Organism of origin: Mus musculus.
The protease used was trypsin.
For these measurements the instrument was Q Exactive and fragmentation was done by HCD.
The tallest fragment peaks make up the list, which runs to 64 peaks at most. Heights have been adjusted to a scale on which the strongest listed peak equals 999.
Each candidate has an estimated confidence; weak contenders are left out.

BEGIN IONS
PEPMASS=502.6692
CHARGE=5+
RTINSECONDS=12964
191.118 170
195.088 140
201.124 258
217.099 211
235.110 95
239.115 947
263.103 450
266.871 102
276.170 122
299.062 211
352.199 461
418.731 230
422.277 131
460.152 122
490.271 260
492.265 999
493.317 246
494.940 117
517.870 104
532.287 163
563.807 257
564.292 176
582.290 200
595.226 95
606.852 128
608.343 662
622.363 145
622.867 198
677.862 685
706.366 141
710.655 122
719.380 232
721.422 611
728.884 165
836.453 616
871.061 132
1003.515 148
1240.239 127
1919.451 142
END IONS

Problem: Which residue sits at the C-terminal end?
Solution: That is lysine (K).

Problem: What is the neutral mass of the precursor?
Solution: 2508.310 Da = 5 × (m/z − 1.00728).

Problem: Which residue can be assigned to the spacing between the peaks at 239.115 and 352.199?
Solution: Between the peaks lies a gap of 113.084, matching leucine or isoleucine (L/I), for which the residue mass is 113.084.

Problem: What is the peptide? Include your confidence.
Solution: THLTELQRFLDTAFDLDAFKK
Reliability: almost certain
Alternative assignments: n/a

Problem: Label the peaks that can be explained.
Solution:
235.110  FD-28 internal
239.115  b_2
263.103  FD internal
276.170  FK internal
352.199  b_3
418.731  y_7(2+)
422.277  y_3
490.271  b_8(2+)
492.265  y_8(2+)
493.317  y_4
532.287  RFLD internal
563.807  b_9(2+)
582.290  b_5
608.343  y_5
677.862  b_11(2+)
719.380  b_12-18(2+)
721.422  y_6
836.453  y_7

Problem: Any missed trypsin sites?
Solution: 2, after R8 and K20.

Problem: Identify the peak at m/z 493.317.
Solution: The ion observed at m/z 493.317 is y_4. It represents the last 4 residues (AFKK), charge 1+.